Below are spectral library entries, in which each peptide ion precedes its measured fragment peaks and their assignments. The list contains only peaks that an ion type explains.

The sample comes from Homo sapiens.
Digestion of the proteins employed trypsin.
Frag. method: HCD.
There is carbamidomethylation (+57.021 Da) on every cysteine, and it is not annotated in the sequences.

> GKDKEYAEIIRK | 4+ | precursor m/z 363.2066
129.102 100 y1-18
130.086 10 y1-17
136.076 91 imm(Y)
147.113 9 y1
169.097 7 b2-17
173.092 11 int. AE-28
186.124 11 b2
201.087 12 int. AE
207.113 15 int. YA-28
235.108 9 int. YA
244.129 10 int. KD
265.194 10 y4^2
286.187 9 y2-17
301.150 8 b3
303.213 24 y2
320.710 11 y5-18^2
355.161 8 int. DKE-18
365.234 10 y6^2
373.170 9 int. DKE
399.271 7 y3-17
416.297 51 y3
512.318 5 int. EIIR
529.381 34 y4
536.233 5 int. DKEY
540.276 6 b5-18
640.414 8 y5-18
658.424 28 y5
729.461 16 y6
Confidence: 99%